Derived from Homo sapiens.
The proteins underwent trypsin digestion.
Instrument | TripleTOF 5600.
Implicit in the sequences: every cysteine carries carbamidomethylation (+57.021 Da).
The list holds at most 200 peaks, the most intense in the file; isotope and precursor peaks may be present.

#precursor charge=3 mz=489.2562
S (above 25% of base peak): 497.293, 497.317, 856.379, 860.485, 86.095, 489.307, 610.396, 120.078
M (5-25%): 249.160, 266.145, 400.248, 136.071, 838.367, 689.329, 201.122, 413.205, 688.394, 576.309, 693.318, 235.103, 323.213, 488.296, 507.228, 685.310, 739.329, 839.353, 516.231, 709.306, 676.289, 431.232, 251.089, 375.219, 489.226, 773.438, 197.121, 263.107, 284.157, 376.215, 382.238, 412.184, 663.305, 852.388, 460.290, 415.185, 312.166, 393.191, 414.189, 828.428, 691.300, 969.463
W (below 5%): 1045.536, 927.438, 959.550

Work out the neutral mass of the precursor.
1464.747 Da, found by subtracting 1.00728 from the m/z and multiplying the difference by 3.

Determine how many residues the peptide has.
Peptide length = 13 residues.

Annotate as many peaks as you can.
- 400.248: y4
- 497.317: y5 +P
- 249.160: y5(2+)
- 610.396: y6 +L
- 773.438: y7 +Y
- 860.485: y8 +S
- 959.550: y9 +V
- 263.107: b2 +FD
- 507.228: b4 +FP
- 693.318: b6 +VS
- 856.379: b7 +Y
- 969.463: b8 +L
- 838.367: b7-H2O
- 235.103: a2
- 86.095: immonium L/I
- 120.078: immonium F

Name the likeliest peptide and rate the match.
1. FDFPVSYLPGPVK, secure, 98%

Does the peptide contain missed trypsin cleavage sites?
No missed cleavages.

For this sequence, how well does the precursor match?
m/z calculated: 489.2624. Resulting error: -12.6 ppm.

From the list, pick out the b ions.
b2, b4, b6, b7 and b8.